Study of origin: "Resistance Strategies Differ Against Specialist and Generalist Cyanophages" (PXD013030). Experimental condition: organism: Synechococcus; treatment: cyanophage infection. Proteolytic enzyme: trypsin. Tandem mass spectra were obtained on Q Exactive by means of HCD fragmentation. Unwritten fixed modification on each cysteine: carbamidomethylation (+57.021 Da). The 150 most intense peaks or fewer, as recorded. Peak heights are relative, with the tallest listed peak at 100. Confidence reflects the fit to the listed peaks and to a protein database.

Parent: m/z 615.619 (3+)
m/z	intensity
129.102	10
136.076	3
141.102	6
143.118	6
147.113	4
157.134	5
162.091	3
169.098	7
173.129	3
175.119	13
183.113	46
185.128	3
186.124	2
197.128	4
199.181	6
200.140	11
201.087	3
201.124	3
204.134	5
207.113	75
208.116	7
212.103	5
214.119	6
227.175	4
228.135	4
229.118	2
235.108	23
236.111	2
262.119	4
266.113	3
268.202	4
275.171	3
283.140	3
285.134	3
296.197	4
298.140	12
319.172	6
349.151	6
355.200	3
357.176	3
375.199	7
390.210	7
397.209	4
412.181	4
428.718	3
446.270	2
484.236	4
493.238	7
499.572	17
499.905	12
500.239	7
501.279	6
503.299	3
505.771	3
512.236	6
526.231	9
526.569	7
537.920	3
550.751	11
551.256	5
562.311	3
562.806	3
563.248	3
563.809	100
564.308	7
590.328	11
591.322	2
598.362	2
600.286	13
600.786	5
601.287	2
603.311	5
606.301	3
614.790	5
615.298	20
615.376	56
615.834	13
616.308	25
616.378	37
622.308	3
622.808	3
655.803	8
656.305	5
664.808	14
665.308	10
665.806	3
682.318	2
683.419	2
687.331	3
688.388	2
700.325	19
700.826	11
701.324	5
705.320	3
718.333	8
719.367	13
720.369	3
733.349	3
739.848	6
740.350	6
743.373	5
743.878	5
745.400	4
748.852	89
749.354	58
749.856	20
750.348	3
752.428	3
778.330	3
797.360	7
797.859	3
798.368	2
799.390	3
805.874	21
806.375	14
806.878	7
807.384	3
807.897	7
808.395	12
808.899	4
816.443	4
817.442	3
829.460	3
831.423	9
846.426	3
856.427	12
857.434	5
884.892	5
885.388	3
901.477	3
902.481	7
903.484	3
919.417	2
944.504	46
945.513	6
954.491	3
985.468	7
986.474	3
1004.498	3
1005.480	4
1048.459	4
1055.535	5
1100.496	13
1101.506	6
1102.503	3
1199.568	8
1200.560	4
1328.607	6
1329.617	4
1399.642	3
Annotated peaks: 175.119 y1 +R | 319.172 y3 +GS | 390.210 y4 +A | 503.299 y5 +L | 590.328 y6 +S | 719.367 y7 +E | 856.427 y8 +H | 428.718 y8^2 | 985.468 y9 +E | 493.238 y9^2 | 1100.496 y10 +D | 550.751 y10^2 | 1199.568 y11 +V | 600.286 y11^2 | 1328.607 y12 +E | 664.808 y12^2 | 1399.642 y13 +A | 700.325 y13^2 | 748.852 y14^2 +P | 499.572 y14^3 | 805.874 y15^2 +N | 235.108 b2 +SF | 349.151 b3 +N | 484.236 y9-H2O^2 | 655.803 y12-H2O^2 | 739.848 y14-H2O^2 | 797.360 y15-NH3^2 | 207.113 a2 | 141.102 int(PA-CO) | 157.134 int(LA-CO) | 169.098 int(PA) | 173.129 int(SL-CO) | 183.113 int(SL-H2O) | 185.128 int(LA) | 201.087 int(AE) | 201.124 int(SL) | 212.103 int(NP) | 229.118 int(EV) | 262.119 int(FN) | 283.140 int(NPA) | 298.140 int(PAE) | 397.209 int(PAEV) | 412.181 int(NPAE) | 512.236 int(PAEVD) | 208.116 a2 13C | 236.111 b2 13C | 499.905 y14^3 13C | 500.239 y14^3 13C2 | 551.256 y10^2 13C | 600.786 y11^2 13C | 601.287 y11^2 13C2 | 656.305 y12-H2O^2 13C | 665.308 y12^2 13C | 665.806 y12^2 13C2 | 700.826 y13^2 13C | 701.324 y13^2 13C2 | 720.369 y7 13C | 740.350 y14-H2O^2 13C | 749.354 y14^2 13C | 749.856 y14^2 13C2 | 797.859 y15-NH3^2 13C | 806.375 y15^2 13C | 806.878 y15^2 13C2 | 807.384 y15^2 13C3 | 857.434 y8 13C | 986.474 y9 13C | 1101.506 y10 13C | 1102.503 y10 13C2 | 1329.617 y12 13C
Peptide candidates:
1. SFNPAEVDEHESLAGSR (confidence 99%)
Mods: none
Calculated monoisotopic mass: 1843.8337 Da
Intensity explained: 55%
Cleavages seen: 14 of 16
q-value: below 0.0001
Precursor neutral mass: 1843.835 Da